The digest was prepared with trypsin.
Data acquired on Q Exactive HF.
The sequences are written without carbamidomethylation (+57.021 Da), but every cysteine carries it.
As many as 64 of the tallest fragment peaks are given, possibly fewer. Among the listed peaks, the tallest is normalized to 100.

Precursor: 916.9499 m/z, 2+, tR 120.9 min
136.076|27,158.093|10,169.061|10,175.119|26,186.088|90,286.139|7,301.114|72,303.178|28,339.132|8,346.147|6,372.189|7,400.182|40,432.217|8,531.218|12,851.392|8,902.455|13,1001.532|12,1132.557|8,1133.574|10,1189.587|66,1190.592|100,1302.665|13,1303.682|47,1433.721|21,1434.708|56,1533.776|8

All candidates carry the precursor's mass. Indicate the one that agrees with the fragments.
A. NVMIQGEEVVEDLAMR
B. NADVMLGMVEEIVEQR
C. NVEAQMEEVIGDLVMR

NADVMLGMVEEIVEQR, candidate B. Count the b and y ions that match: 2 for A, 13 for B and 1 for C.

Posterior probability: 0.99
Peak annotations:
175.119	y1
303.178	y2
432.217	y3
902.455	y7
1001.532	y8
1132.557	y9
1189.587	y10
1302.665	y11
1433.721	y12
186.088	b2
301.114	b3
400.182	b4
531.218	b5
169.061	b2-NH3
158.093	a2
372.189	a4
286.139	int. ADV